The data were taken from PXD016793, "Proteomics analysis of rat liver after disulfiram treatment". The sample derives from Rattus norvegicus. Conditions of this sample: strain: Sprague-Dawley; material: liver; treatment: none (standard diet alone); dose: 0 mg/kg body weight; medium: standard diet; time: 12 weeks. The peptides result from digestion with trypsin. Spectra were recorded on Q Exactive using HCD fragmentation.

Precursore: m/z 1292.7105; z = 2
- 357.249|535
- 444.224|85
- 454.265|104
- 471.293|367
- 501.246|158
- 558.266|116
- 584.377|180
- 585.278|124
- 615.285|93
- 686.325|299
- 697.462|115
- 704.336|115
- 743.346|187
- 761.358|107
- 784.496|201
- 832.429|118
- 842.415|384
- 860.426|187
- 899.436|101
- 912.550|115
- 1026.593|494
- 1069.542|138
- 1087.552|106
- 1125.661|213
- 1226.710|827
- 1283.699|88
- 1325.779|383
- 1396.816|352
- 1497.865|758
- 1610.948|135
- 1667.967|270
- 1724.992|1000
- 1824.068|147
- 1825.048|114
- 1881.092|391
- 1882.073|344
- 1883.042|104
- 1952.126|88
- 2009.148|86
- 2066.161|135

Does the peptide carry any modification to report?
Nope.

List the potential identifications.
{"GSLGGFGGAGVGGITAVTVNQSLLNPLK": "99%"}

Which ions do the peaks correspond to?
y3	357.249
y4-NH3	454.265
y4	471.293
b6-H2O	501.246
b7-H2O	558.266
y5	584.377
b8-H2O	615.285
b9-H2O	686.325
y6	697.462
b9	704.336
b10-H2O	743.346
b10	761.358
y7	784.496
a11	832.429
b11-H2O	842.415
b11	860.426
b12-H2O	899.436
y8	912.550
y9	1026.593
b14-H2O	1069.542
b14	1087.552
y10	1125.661
y11	1226.710
prec-H2O²⁺	1283.699
y12	1325.779
y13	1396.816
y14	1497.865
y15	1610.948
y16	1667.967
y17	1724.992
y18	1824.068
y19	1881.092
y20	1952.126
y21	2009.148
y22	2066.161

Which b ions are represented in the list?
b9, b10, b11 and b14.